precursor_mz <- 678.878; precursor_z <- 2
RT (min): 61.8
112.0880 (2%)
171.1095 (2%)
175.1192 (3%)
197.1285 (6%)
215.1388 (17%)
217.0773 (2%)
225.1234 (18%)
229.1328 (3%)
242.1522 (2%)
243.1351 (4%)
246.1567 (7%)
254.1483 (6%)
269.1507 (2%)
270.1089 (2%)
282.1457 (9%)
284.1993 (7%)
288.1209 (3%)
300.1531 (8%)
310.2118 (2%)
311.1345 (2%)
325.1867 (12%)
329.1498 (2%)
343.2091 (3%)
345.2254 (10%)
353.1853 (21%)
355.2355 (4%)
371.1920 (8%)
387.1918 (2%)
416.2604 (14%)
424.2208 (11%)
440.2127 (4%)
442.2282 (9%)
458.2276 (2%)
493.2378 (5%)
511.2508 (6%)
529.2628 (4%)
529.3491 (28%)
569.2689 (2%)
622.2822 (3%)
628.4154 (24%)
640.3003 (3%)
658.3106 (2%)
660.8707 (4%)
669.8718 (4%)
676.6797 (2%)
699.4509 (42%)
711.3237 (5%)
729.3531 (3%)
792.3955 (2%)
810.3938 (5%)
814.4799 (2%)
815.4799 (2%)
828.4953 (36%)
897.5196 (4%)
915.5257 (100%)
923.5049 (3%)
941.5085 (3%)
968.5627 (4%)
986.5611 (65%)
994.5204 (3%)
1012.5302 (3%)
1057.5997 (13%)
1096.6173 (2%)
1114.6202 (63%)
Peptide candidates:
1. ELGAASEAVLAVAR, probability 99%
Elemental formula: C58H101N17O20; Monoisotopic mass: 1355.7409 Da; Bonds covered: 12 of 13; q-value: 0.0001
Matched peaks: 112.0880 -> R-NH3 immonium, 175.1192 -> y1, 215.1388 -> a2, 225.1234 -> b2-H2O, 229.1328 -> y2-NH3, 242.1522 -> LGA internal, 243.1351 -> b2, 246.1567 -> y2, 270.1089 -> ASE-H2O internal, 282.1457 -> b3-H2O, 284.1993 -> AVL internal, 288.1209 -> ASE internal, 300.1531 -> b3, 345.2254 -> y3, 353.1853 -> b4-H2O, 355.2355 -> AVLA internal, 371.1920 -> b4, 416.2604 -> y4, 424.2208 -> b5-H2O, 442.2282 -> b5, 511.2508 -> b6-H2O, 529.2628 -> b6, 529.3491 -> y5, 628.4154 -> y6, 640.3003 -> b7-H2O, 658.3106 -> b7, 669.8718 -> precursor-H2O++, 699.4509 -> y7, 711.3237 -> b8-H2O, 729.3531 -> b8, 810.3938 -> b9-H2O, 828.4953 -> y8, 897.5196 -> y9-H2O, 915.5257 -> y9, 941.5085 -> b10, 968.5627 -> y10-H2O, 986.5611 -> y10, 994.5204 -> b11-H2O, 1012.5302 -> b11, 1057.5997 -> y11, 1096.6173 -> y12-H2O, 1114.6202 -> y12

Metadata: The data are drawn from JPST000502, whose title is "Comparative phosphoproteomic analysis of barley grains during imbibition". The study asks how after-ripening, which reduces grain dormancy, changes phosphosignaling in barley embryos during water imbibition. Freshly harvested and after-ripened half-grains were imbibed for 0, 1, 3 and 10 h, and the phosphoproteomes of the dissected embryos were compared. Sample conditions: organism: Hordeum vulgare; strain: Golden Promise; material: embryo; extract: phosphopeptide enrichment (HAMMOC, titania). The protein sample was treated with trypsin for digestion. The instrument was TripleTOF 5600.